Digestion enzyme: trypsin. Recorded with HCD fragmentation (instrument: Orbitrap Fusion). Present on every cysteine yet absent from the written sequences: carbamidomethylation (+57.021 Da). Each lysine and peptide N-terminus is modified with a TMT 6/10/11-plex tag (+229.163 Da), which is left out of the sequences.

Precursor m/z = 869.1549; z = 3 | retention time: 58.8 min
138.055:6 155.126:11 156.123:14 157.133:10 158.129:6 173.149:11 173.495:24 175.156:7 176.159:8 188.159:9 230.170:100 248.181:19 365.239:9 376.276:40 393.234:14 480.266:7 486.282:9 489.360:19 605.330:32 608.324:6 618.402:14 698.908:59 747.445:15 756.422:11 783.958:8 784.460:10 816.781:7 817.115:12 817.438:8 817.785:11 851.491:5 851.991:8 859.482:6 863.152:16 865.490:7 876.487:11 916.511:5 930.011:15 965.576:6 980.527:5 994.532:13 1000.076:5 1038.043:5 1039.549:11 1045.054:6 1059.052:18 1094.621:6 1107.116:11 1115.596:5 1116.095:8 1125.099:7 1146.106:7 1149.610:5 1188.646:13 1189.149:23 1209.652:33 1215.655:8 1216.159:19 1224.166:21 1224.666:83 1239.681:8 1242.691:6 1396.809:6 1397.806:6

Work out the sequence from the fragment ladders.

The precursor ion (m/z 869.1549, charge 3+) has a neutral mass of 2604.443 Da.

y ions in order from the C-terminus, measured from water plus a proton (19.018):
y1 376.276: +357.258 = K(+229.16)
y2 489.360: +113.084 = L/I
y3 618.402: +129.042 = E
y4 747.445: +129.043 = E
y5 876.487: +129.042 = E
y6 1039.549: +163.062 = Y
y7 1396.809: +357.260 = K(+229.16)
End of the y ladder to MH+: 1208.64 = a gap, left open

Reading the b ions from the N-terminus, with a proton (1.007) as the start:
b1 393.234: +392.227 = Y with the terminal +229.16
b2 480.266: +87.032 = S
b3 608.324: +128.058 = Q
b4 965.576: +357.252 = K(+229.16)
b5 1094.621: +129.045 = E
b6 1209.652: +115.031 = D

Result: YSQKEDKYEEEIK, 2604.446 Da (calculated). Caveat: nothing in these steps tells L from I.

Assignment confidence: 0.99
Assigned peaks: 376.276 y1; 489.360 y2; 618.402 y3; 747.445 y4; 876.487 y5; 1039.549 y6; 1396.809 y7; 698.908 y7^2+; 756.422 y8^2+; 1107.116 y12^2+; 393.234 b1; 480.266 b2; 608.324 b3; 965.576 b4; 1094.621 b5; 1209.652 b6; 605.330 b6^2+; 783.958 b7^2+; 865.490 b8^2+; 930.011 b9^2+; 994.532 b10^2+; 1059.052 b11^2+; 1115.596 b12^2+; 365.239 a1; 863.152 prec-H2O^3+; 230.170 intact tag; 784.460 b7^2+ 13C; 1116.095 b12^2+ 13C; 1397.806 y7 13C